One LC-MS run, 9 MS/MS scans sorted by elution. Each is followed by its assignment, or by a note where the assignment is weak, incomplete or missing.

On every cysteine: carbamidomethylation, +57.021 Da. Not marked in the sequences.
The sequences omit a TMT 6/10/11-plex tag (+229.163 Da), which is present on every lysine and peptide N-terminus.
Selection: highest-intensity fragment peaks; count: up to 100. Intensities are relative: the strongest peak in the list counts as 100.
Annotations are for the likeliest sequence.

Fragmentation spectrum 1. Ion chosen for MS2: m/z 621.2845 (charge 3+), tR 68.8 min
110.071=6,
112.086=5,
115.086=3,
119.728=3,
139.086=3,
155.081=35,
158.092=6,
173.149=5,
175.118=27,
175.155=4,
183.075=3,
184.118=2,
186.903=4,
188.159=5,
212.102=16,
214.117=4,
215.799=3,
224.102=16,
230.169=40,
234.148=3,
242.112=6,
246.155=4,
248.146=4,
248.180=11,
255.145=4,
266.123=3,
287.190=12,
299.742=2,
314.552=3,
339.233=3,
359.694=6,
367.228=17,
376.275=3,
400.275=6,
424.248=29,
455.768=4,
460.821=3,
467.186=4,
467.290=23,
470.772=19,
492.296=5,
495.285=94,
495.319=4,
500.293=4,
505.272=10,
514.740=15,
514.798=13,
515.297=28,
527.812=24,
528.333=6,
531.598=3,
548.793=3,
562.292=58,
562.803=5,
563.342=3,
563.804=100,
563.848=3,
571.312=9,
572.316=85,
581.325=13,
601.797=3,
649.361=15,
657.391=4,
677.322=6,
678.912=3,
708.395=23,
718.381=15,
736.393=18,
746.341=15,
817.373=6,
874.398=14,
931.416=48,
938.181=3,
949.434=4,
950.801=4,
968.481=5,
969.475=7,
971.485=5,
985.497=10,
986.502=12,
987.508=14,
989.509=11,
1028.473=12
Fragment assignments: 175.118 -> y1 | 246.155 -> y2 | 505.272 -> y5 | 562.292 -> y6 | 677.322 -> y7 | 367.228 -> b1 | 184.118 -> b1^2 | 424.248 -> b2 | 495.285 -> b3 | 248.146 -> b3^2 | 649.361 -> b5 | 736.393 -> b6 | 158.092 -> y1-NH3 | 746.341 -> y8-H3PO4 | 817.373 -> y9-H3PO4 | 874.398 -> y10-H3PO4 | 931.416 -> y11-H3PO4 | 1028.473 -> y12-H3PO4 | 514.740 -> y12-H3PO4^2 | 718.381 -> b6-H2O | 359.694 -> b6-H2O^2 | 339.233 -> a1 | 467.290 -> a3 | 708.395 -> a6 | 155.081 -> PG internal | 212.102 -> PGG internal | 224.102 -> PGS-H2O internal | 242.112 -> PGS internal | 110.071 -> imm(H) | 112.086 -> imm(R-NH3) | 230.169 -> whole tag
Candidate: HGAPGSPGGAS(+79.97)DGGTTAR
Confidence: high
Formula: C69[13C]4H118N24[15N]O30P | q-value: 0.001 | Source protein: PAS domain-containing protein (CHLRE_08g362100v5, A0A2K3DGM5) | Protein positions: 815-832 | Protein's organism: Chlamydomonas reinhardtii

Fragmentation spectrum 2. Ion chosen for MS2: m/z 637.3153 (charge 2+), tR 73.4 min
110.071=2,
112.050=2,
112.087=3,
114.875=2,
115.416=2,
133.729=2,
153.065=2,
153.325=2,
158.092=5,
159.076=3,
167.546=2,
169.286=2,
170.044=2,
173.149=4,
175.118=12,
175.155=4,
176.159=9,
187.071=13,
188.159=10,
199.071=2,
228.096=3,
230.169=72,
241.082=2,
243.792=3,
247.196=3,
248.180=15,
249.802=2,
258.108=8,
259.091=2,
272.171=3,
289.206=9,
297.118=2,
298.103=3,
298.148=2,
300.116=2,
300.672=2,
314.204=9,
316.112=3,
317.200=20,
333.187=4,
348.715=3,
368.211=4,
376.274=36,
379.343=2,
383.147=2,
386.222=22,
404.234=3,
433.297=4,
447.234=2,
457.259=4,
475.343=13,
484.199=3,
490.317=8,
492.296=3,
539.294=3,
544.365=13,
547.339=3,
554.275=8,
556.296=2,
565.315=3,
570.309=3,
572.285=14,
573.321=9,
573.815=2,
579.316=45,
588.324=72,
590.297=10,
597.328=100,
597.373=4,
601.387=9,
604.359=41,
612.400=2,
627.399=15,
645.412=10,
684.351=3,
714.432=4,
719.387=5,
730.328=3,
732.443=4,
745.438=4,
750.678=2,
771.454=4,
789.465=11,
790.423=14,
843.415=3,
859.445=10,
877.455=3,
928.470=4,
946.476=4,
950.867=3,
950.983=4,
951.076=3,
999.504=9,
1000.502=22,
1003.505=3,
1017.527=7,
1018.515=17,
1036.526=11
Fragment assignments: 376.274 -> y1 | 433.297 -> y2 | 490.317 -> y3 | 547.339 -> y4 | 604.359 -> y5 | 719.387 -> y6 | 790.423 -> y7 | 317.200 -> b1 | 484.199 -> b2 | 859.445 -> y8-H3PO4 | 386.222 -> b2-H3PO4 | 457.259 -> b3-H3PO4 | 572.285 -> b4-H3PO4 | 289.206 -> a1 | 588.324 -> precursor-H3PO4^2 | 230.169 -> whole tag
Candidate: SS(+79.97)ADGGGGK
Confidence: fairly high
Also possible: S(+79.97)SADGGGGK [very low]
Same sequence; the site is what is uncertain.
Formula: C43[13C]8H87N12[15N]2O21P | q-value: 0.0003 | Source protein: Uncharacterized protein (CHLRE_03g177650v5, A0A2K3DXH6) | Protein positions: 1153-1161 | Protein's organism: Chlamydomonas reinhardtii

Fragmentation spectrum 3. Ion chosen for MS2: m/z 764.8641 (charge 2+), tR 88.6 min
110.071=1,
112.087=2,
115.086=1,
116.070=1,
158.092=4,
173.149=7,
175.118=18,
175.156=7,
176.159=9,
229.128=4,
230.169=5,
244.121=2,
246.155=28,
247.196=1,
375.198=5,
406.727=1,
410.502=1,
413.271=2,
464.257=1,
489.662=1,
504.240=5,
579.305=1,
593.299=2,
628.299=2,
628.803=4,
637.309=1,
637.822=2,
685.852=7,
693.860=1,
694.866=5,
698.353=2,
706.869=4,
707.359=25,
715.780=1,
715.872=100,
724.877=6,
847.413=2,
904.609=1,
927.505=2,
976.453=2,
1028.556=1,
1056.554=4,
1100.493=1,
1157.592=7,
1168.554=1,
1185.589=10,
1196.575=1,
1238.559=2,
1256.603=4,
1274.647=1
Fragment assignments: 175.118 -> y1 | 246.155 -> y2 | 375.198 -> y3 | 504.240 -> y4 | 847.413 -> y7 | 976.453 -> y8 | 158.092 -> y1-NH3 | 229.128 -> y2-NH3 | 927.505 -> b6-H3PO4 | 464.257 -> b6-H3PO4^2 | 1056.554 -> b7-H3PO4 | 1185.589 -> b8-H3PO4 | 593.299 -> b8-H3PO4^2 | 715.872 -> precursor-H3PO4^2 | 112.087 -> imm(R-NH3) | 230.169 -> whole tag
Candidate: S(+79.97)RELTEEEAR
Confidence: high
Formula: C56[13C]4H103N17[15N]O26P | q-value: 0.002 | Source protein: Outer dynein arm protein 1 (ODA1, A8JF70) | Protein positions: 372-381 | Protein's organism: Chlamydomonas reinhardtii

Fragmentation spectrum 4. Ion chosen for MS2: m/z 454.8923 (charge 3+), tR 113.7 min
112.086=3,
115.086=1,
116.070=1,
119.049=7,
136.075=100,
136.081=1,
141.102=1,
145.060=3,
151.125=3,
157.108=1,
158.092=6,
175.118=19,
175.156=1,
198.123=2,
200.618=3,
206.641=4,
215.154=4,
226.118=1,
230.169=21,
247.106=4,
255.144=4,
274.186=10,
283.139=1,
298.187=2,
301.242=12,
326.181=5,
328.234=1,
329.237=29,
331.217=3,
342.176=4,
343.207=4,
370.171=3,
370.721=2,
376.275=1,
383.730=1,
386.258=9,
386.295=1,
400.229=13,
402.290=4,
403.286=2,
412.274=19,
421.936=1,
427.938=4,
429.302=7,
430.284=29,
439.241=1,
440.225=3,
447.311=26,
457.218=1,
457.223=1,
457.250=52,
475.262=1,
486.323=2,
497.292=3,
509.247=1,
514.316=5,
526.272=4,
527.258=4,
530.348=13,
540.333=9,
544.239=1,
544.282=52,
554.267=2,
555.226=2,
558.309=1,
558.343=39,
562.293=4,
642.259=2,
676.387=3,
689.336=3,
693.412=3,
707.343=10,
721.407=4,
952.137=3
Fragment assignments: 175.118 -> y1 | 274.186 -> y2 | 555.226 -> y5 | 642.259 -> y6 | 329.237 -> b1 | 430.284 -> b2 | 558.343 -> b3 | 721.407 -> b4 | 157.108 -> y1-H2O | 158.092 -> y1-NH3 | 343.207 -> y3-H3PO4 | 400.229 -> y4-H3PO4 | 200.618 -> y4-H3PO4^2 | 457.250 -> y5-H3PO4 | 544.282 -> y6-H3PO4 | 707.343 -> y7-H3PO4 | 412.274 -> b2-H2O | 540.333 -> b3-H2O | 301.242 -> a1 | 402.290 -> a2 | 530.348 -> a3 | 693.412 -> a4 | 145.060 -> SG internal | 112.086 -> imm(R-NH3) | 136.075 -> imm(Y) | 230.169 -> whole tag
Candidate: VTQYSGGS(+79.97)VR
Confidence: high
Formula: C52[13C]4H93N15[15N]O21P | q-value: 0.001

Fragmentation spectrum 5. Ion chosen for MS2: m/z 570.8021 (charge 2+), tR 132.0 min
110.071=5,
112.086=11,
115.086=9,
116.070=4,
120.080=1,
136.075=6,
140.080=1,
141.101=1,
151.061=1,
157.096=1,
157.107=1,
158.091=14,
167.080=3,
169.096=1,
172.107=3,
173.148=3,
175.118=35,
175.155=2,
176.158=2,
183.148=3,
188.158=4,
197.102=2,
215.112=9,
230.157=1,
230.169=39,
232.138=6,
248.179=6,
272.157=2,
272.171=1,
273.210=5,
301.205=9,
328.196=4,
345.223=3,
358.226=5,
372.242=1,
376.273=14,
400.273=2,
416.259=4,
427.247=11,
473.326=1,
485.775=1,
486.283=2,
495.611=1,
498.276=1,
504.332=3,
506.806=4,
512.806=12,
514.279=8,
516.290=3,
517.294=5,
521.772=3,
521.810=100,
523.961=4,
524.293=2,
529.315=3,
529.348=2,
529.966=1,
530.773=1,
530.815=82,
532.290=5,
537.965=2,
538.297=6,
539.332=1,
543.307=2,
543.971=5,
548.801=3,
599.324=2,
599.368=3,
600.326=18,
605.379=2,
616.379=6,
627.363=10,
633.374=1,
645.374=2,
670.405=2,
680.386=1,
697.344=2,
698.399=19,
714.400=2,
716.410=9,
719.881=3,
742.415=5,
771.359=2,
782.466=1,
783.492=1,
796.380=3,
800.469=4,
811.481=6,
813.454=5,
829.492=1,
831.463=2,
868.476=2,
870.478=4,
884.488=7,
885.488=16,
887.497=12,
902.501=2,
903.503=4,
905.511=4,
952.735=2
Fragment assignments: 175.118 -> y1 | 232.138 -> y2 | 345.223 -> y3 | 416.259 -> y4 | 616.379 -> y6 | 301.205 -> b1 | 358.226 -> b2 | 796.380 -> b6 | 157.107 -> y1-H2O | 158.091 -> y1-NH3 | 215.112 -> y2-NH3 | 328.196 -> y3-NH3 | 742.415 -> y8-H3PO4 | 427.247 -> b3-H3PO4 | 514.279 -> b4-H3PO4 | 627.363 -> b5-H3PO4 | 698.399 -> b6-H3PO4 | 811.481 -> b7-H3PO4 | 273.210 -> a1 | 521.810 -> precursor-H3PO4^2 | 272.157 -> SLA internal | 112.086 -> imm(R-NH3) | 230.169 -> whole tag
Candidate: AGS(+79.97)SLALGR
Confidence: high
Formula: C42[13C]4H83N13[15N]O17P | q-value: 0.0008 | Source protein: Ion transport domain-containing protein (CHLRE_16g655950v5, A0A2K3CT75) | Protein positions: 1504-1512 | Protein's organism: Chlamydomonas reinhardtii

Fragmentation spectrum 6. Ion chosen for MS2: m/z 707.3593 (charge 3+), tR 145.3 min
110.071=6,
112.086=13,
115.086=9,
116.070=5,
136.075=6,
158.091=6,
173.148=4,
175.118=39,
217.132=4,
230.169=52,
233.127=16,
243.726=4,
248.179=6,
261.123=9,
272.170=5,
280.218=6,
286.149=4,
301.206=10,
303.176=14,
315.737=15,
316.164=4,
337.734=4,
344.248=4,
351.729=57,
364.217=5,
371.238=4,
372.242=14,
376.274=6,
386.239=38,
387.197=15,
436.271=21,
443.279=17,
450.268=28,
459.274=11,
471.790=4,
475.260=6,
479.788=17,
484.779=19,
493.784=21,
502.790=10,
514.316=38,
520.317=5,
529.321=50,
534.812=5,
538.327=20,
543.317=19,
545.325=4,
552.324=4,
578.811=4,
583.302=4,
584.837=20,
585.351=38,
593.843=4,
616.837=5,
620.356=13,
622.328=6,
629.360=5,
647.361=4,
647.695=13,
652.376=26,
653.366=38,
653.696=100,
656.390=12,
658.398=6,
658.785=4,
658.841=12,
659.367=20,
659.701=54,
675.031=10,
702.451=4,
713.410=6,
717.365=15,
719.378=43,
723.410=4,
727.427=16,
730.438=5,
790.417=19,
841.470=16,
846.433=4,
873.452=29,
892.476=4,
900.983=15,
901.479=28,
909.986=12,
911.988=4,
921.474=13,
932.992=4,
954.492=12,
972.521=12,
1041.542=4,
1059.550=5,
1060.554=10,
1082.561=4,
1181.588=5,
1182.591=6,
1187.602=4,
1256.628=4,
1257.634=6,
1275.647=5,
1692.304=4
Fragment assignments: 175.118 -> y1 | 303.176 -> y3 | 475.260 -> y5 | 622.328 -> y6 | 719.378 -> y7 | 790.417 -> y8 | 702.451 -> b2 | 351.729 -> b2^2 | 158.091 -> y1-NH3 | 286.149 -> y3-NH3 | 387.197 -> y4-NH3 | 873.452 -> y9-CH4SO | 972.521 -> y10-CH4SO | 1059.550 -> y11-CH4SO | 386.239 -> b3-H3PO4^2 | 450.268 -> b4-H3PO4^2 | 493.784 -> b5-H3PO4^2 | 543.317 -> b6-H3PO4^2 | 583.302 -> b6-H2O^2 | 616.837 -> b7-H3PO4^2 | 316.164 -> APF internal | 112.086 -> imm(R-NH3) | 230.169 -> whole tag
Candidate: KDS(+79.97)QSVM(+15.99)APFATGAR
Confidence: fairly high
Also possible: KDSQS(+79.97)VM(+15.99)APFATGAR [very low]
Same sequence; the site is what is uncertain.
Formula: C82[13C]8H149N22[15N]2O30PS | Source protein: Translin-associated factor X-interacting protein 1 N-terminal domain-containing protein (CHLRE_14g627650v5, A0A2K3CYI2) | Protein positions: 20-34 | Protein's organism: Chlamydomonas reinhardtii

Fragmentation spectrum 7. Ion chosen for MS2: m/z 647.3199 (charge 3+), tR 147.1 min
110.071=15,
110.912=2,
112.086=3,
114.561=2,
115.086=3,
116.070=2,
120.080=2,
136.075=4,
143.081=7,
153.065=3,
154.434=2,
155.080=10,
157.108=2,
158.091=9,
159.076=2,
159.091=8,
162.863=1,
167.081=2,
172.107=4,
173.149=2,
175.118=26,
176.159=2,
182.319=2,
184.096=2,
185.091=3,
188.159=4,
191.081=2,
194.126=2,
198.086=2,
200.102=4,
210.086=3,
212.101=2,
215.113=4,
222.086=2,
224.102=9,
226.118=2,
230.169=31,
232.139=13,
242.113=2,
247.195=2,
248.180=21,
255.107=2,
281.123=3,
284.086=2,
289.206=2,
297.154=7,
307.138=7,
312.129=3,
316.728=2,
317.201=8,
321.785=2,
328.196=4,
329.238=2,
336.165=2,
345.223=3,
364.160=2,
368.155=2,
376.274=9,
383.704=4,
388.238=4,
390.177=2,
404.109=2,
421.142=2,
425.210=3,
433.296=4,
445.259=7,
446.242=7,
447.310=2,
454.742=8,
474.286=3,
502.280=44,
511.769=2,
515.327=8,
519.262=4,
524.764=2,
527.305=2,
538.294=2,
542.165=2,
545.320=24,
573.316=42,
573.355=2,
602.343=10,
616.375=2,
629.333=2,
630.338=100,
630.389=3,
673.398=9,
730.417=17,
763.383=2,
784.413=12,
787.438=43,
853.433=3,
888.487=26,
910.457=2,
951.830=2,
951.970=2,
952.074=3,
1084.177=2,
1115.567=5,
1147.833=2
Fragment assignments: 175.118 -> y1 | 232.139 -> y2 | 345.223 -> y3 | 515.327 -> y5 | 616.375 -> y6 | 673.398 -> y7 | 730.417 -> y8 | 787.438 -> y9 | 888.487 -> y10 | 317.201 -> b1 | 388.238 -> b2 | 445.259 -> b3 | 502.280 -> b4 | 573.316 -> b5 | 630.338 -> b6 | 784.413 -> b8 | 157.108 -> y1-H2O | 158.091 -> y1-NH3 | 215.113 -> y2-NH3 | 328.196 -> y3-NH3 | 1115.567 -> y13-H3PO4 | 763.383 -> y19-H3PO4^2 | 853.433 -> b9-H3PO4 | 289.206 -> a1 | 474.286 -> a4 | 545.320 -> a5 | 602.343 -> a6 | 155.080 -> GP internal | 159.076 -> TG internal | 212.101 -> GPG internal | 226.118 -> AGP internal | 112.086 -> imm(R-NH3) | 230.169 -> whole tag
Candidate: SAGGAGPGS(+79.97)TTGGGTGLLGR
Confidence: medium
Also possible: SAGGAGPGST(+79.97)TGGGTGLLGR [very low]
Same sequence; the site is what is uncertain.
Source protein: Uncharacterized protein (CHLRE_14g623350v5, A0A2K3CY58) | Protein positions: 427-446 | Protein's organism: Chlamydomonas reinhardtii

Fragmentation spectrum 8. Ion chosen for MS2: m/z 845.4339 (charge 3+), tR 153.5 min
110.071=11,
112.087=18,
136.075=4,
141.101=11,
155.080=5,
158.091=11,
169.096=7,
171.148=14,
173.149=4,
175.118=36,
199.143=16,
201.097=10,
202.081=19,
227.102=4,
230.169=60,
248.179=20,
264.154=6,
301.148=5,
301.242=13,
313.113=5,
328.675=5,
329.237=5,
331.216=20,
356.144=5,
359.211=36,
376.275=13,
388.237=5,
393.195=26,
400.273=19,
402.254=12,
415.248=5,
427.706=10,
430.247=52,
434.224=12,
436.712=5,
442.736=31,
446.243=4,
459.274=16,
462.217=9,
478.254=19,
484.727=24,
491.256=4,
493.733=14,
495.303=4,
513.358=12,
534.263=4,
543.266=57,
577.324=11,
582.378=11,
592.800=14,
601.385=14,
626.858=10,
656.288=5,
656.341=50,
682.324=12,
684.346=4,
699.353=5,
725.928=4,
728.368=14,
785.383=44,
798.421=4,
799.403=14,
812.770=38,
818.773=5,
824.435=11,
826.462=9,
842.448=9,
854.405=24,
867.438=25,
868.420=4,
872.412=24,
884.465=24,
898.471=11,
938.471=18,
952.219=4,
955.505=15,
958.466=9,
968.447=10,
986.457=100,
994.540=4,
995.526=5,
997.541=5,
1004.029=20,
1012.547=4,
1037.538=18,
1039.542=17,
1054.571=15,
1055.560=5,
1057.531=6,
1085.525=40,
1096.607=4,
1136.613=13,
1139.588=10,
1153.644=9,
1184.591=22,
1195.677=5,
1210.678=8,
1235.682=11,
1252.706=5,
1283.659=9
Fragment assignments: 175.118 -> y1 | 491.256 -> y4 | 359.211 -> b1 | 430.247 -> b2 | 656.341 -> b4 | 785.383 -> b5 | 872.412 -> b6 | 986.457 -> b7 | 1085.525 -> b8 | 1184.591 -> b9 | 1283.659 -> b10 | 158.091 -> y1-NH3 | 884.465 -> y8-H3PO4 | 442.736 -> y8-H3PO4^2 | 955.505 -> y9-H3PO4 | 478.254 -> y9-H3PO4^2 | 1054.571 -> y10-H3PO4 | 1153.644 -> y11-H3PO4 | 577.324 -> y11-H3PO4^2 | 1252.706 -> y12-H3PO4 | 626.858 -> y12-H3PO4^2 | 725.928 -> y14-H3PO4^2 | 826.462 -> y16-H3PO4^2 | 1004.029 -> y19-H3PO4^2 | 1039.542 -> y20-H3PO4^2 | 854.405 -> b6-H2O | 968.447 -> b7-H2O | 331.216 -> a1 | 402.254 -> a2 | 958.466 -> a7 | 1057.531 -> a8 | 812.770 -> precursor-H3PO4^3 | 141.101 -> AP-CO internal | 169.096 -> AP internal | 171.148 -> VV-CO internal | 199.143 -> VV internal | 202.081 -> SN internal | 227.102 -> PE internal | 301.148 -> SNV internal | 356.144 -> PEE internal | 656.288 -> PEESNV internal | 112.087 -> imm(R-NH3) | 230.169 -> whole tag
Candidate: EAPEESNVVVVVAPAS(+79.97)RTQSR
Confidence: medium
Also possible: EAPEESNVVVVVAPASRTQS(+79.97)R [very low]; EAPEESNVVVVVAPASRT(+79.97)QSR [very low]
Same sequence; the site is what is uncertain.
Source protein: 5'-nucleotidase (CHLRE_03g180450v5, A0A2K3DXP6) | Protein positions: 45-65 | Protein's organism: Chlamydomonas reinhardtii

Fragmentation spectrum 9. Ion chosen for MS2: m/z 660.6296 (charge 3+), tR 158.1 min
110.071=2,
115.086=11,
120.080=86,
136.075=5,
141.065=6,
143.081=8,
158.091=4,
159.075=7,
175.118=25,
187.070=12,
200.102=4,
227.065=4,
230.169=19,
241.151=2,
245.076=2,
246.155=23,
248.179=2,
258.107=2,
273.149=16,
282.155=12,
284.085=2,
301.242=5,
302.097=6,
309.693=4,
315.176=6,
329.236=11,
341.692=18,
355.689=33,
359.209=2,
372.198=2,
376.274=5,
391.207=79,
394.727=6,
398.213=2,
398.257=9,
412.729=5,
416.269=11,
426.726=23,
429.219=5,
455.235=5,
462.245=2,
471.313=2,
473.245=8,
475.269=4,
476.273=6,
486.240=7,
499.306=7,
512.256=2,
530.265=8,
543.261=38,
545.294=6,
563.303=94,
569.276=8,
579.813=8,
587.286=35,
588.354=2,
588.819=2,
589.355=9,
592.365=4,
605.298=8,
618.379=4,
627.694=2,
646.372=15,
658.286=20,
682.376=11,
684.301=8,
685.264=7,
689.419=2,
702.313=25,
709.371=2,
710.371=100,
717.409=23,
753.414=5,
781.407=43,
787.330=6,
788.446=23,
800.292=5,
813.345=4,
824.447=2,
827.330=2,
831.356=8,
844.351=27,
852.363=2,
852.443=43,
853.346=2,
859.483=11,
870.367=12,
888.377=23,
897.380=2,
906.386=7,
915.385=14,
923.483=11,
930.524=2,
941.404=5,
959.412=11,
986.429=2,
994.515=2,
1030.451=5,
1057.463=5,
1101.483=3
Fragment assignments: 175.118 -> y1 | 246.155 -> y2 | 685.264 -> y7 | 800.292 -> y8 | 329.236 -> b1 | 416.269 -> b2 | 563.303 -> b3 | 710.371 -> b4 | 781.407 -> b5 | 852.443 -> b6 | 923.483 -> b7 | 994.515 -> b8 | 158.091 -> y1-NH3 | 315.176 -> y3-H3PO4 | 473.245 -> y5-H3PO4 | 530.265 -> y6-H3PO4 | 587.286 -> y7-H3PO4 | 702.313 -> y8-H3PO4 | 831.356 -> y9-H3PO4 | 888.377 -> y10-H3PO4 | 959.412 -> y11-H3PO4 | 1030.451 -> y12-H3PO4 | 1101.483 -> y13-H3PO4 | 398.257 -> b2-H2O | 499.306 -> b3-CH4SO | 545.294 -> b3-H2O | 646.372 -> b4-CH4SO | 717.409 -> b5-CH4SO | 788.446 -> b6-CH4SO | 859.483 -> b7-CH4SO | 930.524 -> b8-CH4SO | 301.242 -> a1 | 682.376 -> a4 | 753.414 -> a5 | 824.447 -> a6 | 115.086 -> AA-CO internal | 141.065 -> GT-H2O internal | 143.081 -> AA internal | 159.075 -> GT internal | 187.070 -> GE internal | 200.102 -> AAG internal | 227.065 -> ED-H2O internal | 245.076 -> ED internal | 258.107 -> AGE internal | 284.085 -> GED-H2O internal | 302.097 -> GED internal | 120.080 -> imm(F) | 230.169 -> whole tag
Candidate: VSM(+15.99)FAAAAGEDGGGTS(+79.97)AR
Confidence: medium
Also possible: VSM(+15.99)FAAAAGEDGGGT(+79.97)SAR [very low]
Same sequence; the site is what is uncertain.
Source protein: Uncharacterized protein (CHLRE_01g019900v5, A0A2K3E5Z8) | Protein positions: 471-488 | Protein's organism: Chlamydomonas reinhardtii

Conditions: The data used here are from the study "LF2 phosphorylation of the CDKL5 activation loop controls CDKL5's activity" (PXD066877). Biological source: Chlamydomonas reinhardtii. Sample details: method: TMT 6-plex, Q Exactive Plus. Enzymatic digestion was performed using trypsin. Dissociation method: HCD.